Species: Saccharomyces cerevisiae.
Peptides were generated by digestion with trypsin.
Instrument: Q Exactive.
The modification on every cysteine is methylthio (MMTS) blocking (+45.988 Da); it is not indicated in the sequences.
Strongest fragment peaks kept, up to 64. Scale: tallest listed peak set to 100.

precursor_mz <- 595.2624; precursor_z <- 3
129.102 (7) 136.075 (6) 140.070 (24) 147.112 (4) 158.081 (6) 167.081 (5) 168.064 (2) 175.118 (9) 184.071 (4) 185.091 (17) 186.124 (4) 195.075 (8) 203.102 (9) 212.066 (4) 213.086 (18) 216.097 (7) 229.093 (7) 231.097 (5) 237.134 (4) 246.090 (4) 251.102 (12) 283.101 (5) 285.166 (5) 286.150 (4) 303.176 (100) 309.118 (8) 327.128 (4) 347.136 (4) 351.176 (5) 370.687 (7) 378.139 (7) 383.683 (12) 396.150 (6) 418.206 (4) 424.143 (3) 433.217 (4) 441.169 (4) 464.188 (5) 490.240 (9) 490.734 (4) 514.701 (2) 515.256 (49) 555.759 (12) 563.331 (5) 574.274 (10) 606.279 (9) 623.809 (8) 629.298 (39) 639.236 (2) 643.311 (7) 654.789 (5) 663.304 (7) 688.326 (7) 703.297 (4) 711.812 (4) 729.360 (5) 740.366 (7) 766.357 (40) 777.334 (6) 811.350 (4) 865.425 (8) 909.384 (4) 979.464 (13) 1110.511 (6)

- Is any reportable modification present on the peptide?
  Negative.

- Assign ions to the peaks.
  175.118 -> y1, 303.176 -> y2, 418.206 -> y3, 515.256 -> y4, 629.298 -> y5, 766.357 -> y6, 383.683 -> y6 2+, 865.425 -> y7, 433.217 -> y7 2+, 979.464 -> y8, 490.240 -> y8 2+, 1110.511 -> y9, 555.759 -> y9 2+, 606.279 -> y10 2+, 663.304 -> y11 2+, 777.334 -> y13 2+, 231.097 -> b2, 285.166 -> y2-H2O, 286.150 -> y2-NH3, 654.789 -> y11-NH3 2+, 711.812 -> y12-NH3 2+, 213.086 -> b2-H2O, 327.128 -> b3-H2O, 441.169 -> b4-H2O, 203.102 -> a2, 216.097 -> TN internal, 229.093 -> NN internal, 237.134 -> VH internal, 246.090 -> MN internal, 347.136 -> NTM internal, 351.176 -> NVH internal, 464.188 -> HNPD internal

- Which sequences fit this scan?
  ETNNNTMNVHNPDQR
Confidence: 0.99

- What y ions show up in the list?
  y1, y2, y3, y4, y5, y6, y7, y8, y9, y10, y11 and y13.